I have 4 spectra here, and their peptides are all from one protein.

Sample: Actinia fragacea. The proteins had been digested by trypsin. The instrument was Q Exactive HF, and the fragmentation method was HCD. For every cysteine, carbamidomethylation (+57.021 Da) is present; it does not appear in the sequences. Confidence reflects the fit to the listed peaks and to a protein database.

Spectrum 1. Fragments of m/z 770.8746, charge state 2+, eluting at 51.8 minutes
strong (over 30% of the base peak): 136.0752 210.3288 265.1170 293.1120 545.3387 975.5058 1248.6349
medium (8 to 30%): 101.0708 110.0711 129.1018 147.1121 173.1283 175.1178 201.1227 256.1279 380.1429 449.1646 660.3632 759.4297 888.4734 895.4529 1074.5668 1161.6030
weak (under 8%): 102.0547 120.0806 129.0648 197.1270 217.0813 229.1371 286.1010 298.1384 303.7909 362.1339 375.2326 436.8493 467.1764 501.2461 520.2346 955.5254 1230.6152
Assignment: YESSVSEVDGLLSR (almost certain, 99%)
Ions assigned: 175.1178 is y1 +R; 375.2326 is y3 +LS; 545.3387 is y5 +GL; 660.3632 is y6 +D; 759.4297 is y7 +V; 888.4734 is y8 +E; 975.5058 is y9 +S; 1074.5668 is y10 +V; 1161.6030 is y11 +S; 1248.6349 is y12 +S; 293.1120 is b2 +YE; 380.1429 is b3 +S; 467.1764 is b4 +S; 1230.6152 is y12-18; 362.1339 is b3-18; 449.1646 is b4-18; 265.1170 is a2; 173.1283 is int. LS-28; 201.1227 is int. LS; 217.0813 is int. ES; 102.0547 is E immonium; 136.0752 is Y immonium

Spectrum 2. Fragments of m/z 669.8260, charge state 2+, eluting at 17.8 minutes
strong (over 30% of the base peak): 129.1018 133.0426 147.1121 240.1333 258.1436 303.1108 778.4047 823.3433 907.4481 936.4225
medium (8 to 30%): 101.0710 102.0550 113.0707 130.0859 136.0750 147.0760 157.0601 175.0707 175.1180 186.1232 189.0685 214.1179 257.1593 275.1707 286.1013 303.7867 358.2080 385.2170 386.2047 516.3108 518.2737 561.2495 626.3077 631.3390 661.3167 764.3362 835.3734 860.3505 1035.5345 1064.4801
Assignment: SSEKEFDLQQK (almost certain, 99%)
Ions assigned: 147.1121 is y1 +K; 275.1707 is y2 +Q; 516.3108 is y4 +LQ; 631.3390 is y5 +D; 778.4047 is y6 +F; 907.4481 is y7 +E; 1035.5345 is y8 +K; 518.2737 is y8^2; 626.3077 is y10^2 +SE; 175.0707 is b2 +SS; 561.2495 is b5 +EKE; 823.3433 is b7 +FD; 936.4225 is b8 +L; 1064.4801 is b9 +Q; 129.1018 is y1-18; 130.0859 is y1-17; 257.1593 is y2-18; 258.1436 is y2-17; 385.2170 is y3-18; 386.2047 is y3-17; 157.0601 is b2-18; 286.1013 is b3-18; 147.0760 is a2; 661.3167 is precursor-17^2; 101.0710 is Q immonium; 102.0550 is E immonium

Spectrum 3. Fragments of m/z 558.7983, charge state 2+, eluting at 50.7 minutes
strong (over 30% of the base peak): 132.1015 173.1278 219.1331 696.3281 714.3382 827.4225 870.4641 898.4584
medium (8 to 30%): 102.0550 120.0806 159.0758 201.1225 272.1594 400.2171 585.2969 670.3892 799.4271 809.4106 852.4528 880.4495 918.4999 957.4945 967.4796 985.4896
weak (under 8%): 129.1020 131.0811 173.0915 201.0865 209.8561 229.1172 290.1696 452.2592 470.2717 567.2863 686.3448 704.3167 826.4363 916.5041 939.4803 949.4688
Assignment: EALRDEIASL (almost certain, 99%)
Ions assigned: 132.1015 is y1 +L; 219.1331 is y2 +S; 290.1696 is y3 +A; 916.5041 is y8; 201.0865 is b2 +EA; 470.2717 is b4 +LR; 585.2969 is b5 +D; 714.3382 is b6 +E; 827.4225 is b7 +I; 898.4584 is b8 +A; 985.4896 is b9 +S; 201.1225 is y2-18; 272.1594 is y3-18; 452.2592 is b4-18; 567.2863 is b5-18; 696.3281 is b6-18; 809.4106 is b7-18; 880.4495 is b8-18; 967.4796 is b9-18; 102.0550 is a1; 173.0915 is a2; 686.3448 is a6; 799.4271 is a7; 870.4641 is a8; 957.4945 is a9; 131.0811 is int. AS-28; 159.0758 is int. AS

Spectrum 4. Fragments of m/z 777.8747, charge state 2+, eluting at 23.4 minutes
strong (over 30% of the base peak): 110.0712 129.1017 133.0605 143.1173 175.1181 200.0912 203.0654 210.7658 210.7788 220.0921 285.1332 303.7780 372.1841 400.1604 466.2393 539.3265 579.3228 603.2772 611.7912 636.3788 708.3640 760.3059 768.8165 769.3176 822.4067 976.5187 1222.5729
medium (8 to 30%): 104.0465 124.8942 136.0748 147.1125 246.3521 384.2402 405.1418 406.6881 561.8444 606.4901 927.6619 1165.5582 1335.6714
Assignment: TINHLENTNQGLSN (almost certain, 99%)
Ions assigned: 133.0605 is y1 +N; 220.0921 is y2 +S; 466.2393 is b4; 579.3228 is b5 +L; 708.3640 is b6 +E; 822.4067 is b7 +N; 1165.5582 is b10 +TNQ; 1222.5729 is b11 +G; 611.7912 is b11^2; 1335.6714 is b12 +L; 203.0654 is y2-17; 372.1841 is y4-18; 603.2772 is b11-17^2; 110.0712 is H immonium

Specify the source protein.
Major antigen-like (LOC116302485, A0A6P8ILG1, Actinia tenebrosa).